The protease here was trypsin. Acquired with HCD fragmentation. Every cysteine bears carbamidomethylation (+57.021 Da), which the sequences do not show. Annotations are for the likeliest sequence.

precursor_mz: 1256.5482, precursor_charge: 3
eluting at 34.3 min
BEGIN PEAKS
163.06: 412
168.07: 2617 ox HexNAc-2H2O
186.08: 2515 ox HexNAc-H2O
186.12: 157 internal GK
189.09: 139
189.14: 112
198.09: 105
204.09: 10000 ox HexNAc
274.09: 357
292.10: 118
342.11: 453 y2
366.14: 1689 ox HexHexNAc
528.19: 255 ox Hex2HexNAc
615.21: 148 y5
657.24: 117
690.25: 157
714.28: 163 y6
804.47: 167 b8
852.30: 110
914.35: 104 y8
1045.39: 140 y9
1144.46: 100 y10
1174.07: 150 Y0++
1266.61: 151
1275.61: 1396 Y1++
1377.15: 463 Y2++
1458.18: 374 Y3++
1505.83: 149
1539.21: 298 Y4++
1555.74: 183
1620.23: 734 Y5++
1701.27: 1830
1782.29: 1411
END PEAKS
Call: LAGKPTHVNVSVVMAEVDGTCY with an N-glycan of about 1419 Da, composition not settled, taking the precursor as the M+1 isotope peak
Estimated confidence: probable, 90%
Precursor neutral mass: 3766.623 Da